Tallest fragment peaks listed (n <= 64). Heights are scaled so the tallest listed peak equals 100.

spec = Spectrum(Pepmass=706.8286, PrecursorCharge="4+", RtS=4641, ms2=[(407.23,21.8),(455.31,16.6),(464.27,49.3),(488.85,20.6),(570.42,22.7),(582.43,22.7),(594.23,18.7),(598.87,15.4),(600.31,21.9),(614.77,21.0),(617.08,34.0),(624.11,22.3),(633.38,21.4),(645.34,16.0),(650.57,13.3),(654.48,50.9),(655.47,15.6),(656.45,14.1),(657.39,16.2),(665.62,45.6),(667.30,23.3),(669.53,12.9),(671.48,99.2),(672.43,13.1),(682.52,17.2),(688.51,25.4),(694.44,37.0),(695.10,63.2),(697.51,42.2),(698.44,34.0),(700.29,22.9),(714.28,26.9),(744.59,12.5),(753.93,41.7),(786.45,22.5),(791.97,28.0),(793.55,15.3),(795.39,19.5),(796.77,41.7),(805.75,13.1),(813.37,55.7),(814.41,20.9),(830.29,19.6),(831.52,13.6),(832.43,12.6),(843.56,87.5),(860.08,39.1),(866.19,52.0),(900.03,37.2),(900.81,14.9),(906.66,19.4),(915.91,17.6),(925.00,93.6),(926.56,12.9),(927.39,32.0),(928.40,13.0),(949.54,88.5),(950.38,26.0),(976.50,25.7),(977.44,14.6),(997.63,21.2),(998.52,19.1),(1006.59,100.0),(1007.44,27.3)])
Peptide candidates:
  VEAEDLGVYYCFQGSHVPYTFGGGTK, near certain
Modified residues: none
Precursor error: +0.1 ppm
Order not shown by the fragments: V1-E2, A3-L6, F12-Q13, G14-S15, T20-K26
Interpreted peaks: y7 (667.30), y8 (830.29), y9 (927.39), y11++ (582.43), y13++ (654.48), y15++ (791.97), y16++ (843.56), y17++ (925.00), y17+++ (617.08), y18++ (1006.59), y18+++ (671.48), y24+++ (866.19), b6 (657.39), b7 (714.28), b8 (813.37), b9 (976.50), b16++ (900.03), b17++ (949.54), b8-H2O (795.39), b8 isotope (814.41), y9 isotope (928.40), b9 isotope (977.44)

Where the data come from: Enzymatic digestion was performed using trypsin. Fragment spectra were generated by CID and measured on Orbitrap Fusion. MS2 resolution: low (0.5 m/z tolerance).